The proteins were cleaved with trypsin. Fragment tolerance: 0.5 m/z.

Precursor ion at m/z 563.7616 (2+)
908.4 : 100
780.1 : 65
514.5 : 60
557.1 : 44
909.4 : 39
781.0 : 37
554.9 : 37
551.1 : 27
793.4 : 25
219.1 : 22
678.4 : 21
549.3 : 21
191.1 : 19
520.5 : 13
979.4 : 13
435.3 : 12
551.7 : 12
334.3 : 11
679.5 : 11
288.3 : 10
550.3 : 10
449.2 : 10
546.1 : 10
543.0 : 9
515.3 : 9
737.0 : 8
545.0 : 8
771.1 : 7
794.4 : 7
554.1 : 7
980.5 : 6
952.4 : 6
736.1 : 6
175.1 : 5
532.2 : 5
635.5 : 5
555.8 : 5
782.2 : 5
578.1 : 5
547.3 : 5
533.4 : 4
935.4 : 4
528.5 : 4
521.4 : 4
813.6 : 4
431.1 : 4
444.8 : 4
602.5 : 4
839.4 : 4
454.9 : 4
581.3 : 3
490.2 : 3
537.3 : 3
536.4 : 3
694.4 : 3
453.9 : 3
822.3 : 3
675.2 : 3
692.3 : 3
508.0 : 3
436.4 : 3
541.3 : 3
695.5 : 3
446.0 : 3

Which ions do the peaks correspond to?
[(175.1, "y1"), (191.1, "a2"), (219.1, "b2"), (288.3, "y2"), (334.3, "b3"), (435.3, "y3"), (436.4, "y3 iso1"), (449.2, "b4"), (532.2, "y4-17"), (549.3, "y4"), (550.3, "y4 iso1"), (554.9, "p-18^2+"), (578.1, "b5"), (675.2, "b6-17"), (678.4, "y5"), (679.5, "y5 iso1"), (692.3, "b6"), (793.4, "y6"), (794.4, "y6 iso1"), (822.3, "b7-17"), (839.4, "b7"), (908.4, "y7"), (909.4, "y7 iso1"), (935.4, "b8-17"), (952.4, "b8"), (979.4, "y8"), (980.5, "y8 iso1")]

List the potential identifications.
FADDENFLR
Est. probability: 99%

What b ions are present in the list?
b2, b3, b4, b5, b6, b7 and b8.

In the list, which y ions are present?
y1, y2, y3, y4, y5, y6, y7 and y8.

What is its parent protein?
Alpha-1,4 glucan phosphorylase (A0A8W8I597), residues 527 to 535 (not unique: other genes encoding it, 7).